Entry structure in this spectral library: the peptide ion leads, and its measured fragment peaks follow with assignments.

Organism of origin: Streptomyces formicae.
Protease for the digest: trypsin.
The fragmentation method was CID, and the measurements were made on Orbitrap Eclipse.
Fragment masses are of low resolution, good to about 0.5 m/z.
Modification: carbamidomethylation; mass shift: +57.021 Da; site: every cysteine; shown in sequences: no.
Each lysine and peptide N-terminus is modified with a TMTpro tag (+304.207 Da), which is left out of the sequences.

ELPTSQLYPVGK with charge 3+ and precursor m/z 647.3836
187.1:3.8
350.2:2.6
352.8:35.0 [y4++]
353.3:18.5
353.8:2.2
385.7:2.2
434.3:12.4
434.9:8.6
451.3:12.6 [y1+]
480.8:6.2 [b6++]
481.3:3.5
508.3:19.5 [y2+]
509.3:5.7 [y2+ isotope]
517.4:2.4
536.9:3.3
537.3:36.7 [b7++]
537.9:41.5
546.3:2.2
547.4:2.8 [b2+]
575.0:7.8
587.3:2.1
598.9:4.0
599.6:2.9
604.3:2.7
605.4:2.2
607.4:4.9 [y3+]
608.8:3.7
612.3:2.3
612.8:8.8
616.4:12.4 [a3+]
618.0:4.3
618.8:45.6 [b8++]
619.5:77.7
621.5:29.0
627.1:2.1
636.4:3.3
638.8:4.8
667.9:2.5
679.3:8.5
696.8:2.2
697.4:2.7 [y10++]
704.4:60.5 [y4+]
705.4:34.2 [y4+ isotope]
706.4:4.2
716.9:2.3 [b10++]
717.4:5.5
717.8:2.6
745.9:3.4
766.2:100.0
800.7:2.3
801.0:9.6
801.4:6.0
801.8:6.0
811.0:3.0
816.6:12.3
843.0:2.2
867.7:2.4
869.3:3.2
885.9:2.4
1073.7:6.2 [b7+]
1074.6:5.1 [b7+ isotope]
1236.7:15.8 [b8+]
1237.6:17.7
1238.7:5.2
Chance of being right: 0.99